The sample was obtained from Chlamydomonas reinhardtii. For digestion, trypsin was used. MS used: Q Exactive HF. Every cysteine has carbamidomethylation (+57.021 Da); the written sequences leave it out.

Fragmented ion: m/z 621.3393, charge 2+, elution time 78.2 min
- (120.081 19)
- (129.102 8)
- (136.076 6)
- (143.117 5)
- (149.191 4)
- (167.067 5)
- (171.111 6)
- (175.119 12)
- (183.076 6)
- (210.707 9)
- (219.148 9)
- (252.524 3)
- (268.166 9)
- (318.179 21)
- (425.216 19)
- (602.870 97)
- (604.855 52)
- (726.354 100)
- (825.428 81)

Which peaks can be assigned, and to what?
y1 175.119, y6 726.354, y7 825.428, b2 171.111, b3 318.179, a2 143.117, immonium F 120.081

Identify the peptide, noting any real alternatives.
{"AVFVVFFAGER": "confident"}

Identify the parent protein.
V-type proton ATPase subunit a (CHLRE_04g220350v5, A0A2K3DU84), residues 262 to 272.